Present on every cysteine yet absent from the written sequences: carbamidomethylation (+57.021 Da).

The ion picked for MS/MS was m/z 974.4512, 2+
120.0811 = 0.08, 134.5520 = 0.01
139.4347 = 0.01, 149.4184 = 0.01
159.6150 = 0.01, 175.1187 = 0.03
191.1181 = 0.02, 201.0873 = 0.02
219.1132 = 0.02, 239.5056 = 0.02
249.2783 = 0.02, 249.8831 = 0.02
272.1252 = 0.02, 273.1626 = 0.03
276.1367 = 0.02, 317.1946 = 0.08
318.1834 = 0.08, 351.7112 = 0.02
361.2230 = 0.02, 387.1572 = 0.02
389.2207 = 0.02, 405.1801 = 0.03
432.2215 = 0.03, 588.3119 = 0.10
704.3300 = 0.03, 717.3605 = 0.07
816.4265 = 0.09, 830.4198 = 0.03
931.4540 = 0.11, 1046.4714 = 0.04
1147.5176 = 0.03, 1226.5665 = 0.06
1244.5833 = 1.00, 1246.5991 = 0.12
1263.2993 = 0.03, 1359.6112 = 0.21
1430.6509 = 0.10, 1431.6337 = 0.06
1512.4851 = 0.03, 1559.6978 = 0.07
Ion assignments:
- y1 +R, 175.1187
- y3 +AA, 317.1946
- y4 +D, 432.2215
- y6 +GV, 588.3119
- y7 +E, 717.3605
- y8 +V, 816.4265
- y9 +D, 931.4540
- y10 +D, 1046.4714
- y11 +T, 1147.5176
- y12 +P, 1244.5833
- y13 +D, 1359.6112
- y14 +A, 1430.6509
- y15 +E, 1559.6978
- b3 +LGF, 318.1834
- b4 +A, 389.2207
- b7 +EAD, 704.3300
- y12-H2O, 1226.5665
- a4, 361.2230
- int FA-CO, 191.1181
- int AE, 201.0873
- int FA, 219.1132
- int AEA, 272.1252
- int GFA, 276.1367
- int GFAE, 405.1801
- immonium F, 120.0811
What it could be:
1. LGFAEADPTDDVEGVDAAR 99%
PTMs: none
Elemental formula: C82H126N22O33
Calculated monoisotopic mass: 1946.8858 Da
Error: +1.1 ppm
Matched intensity: 84%
Precursor neutral mass: 1946.888 Da
Order taken from the database: L1-F3, G14-V15

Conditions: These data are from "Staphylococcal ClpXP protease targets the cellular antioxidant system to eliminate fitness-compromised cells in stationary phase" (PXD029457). The origin of the sample is Staphylococcus aureus. The digest was prepared with trypsin. Instrument = Orbitrap Fusion Lumos.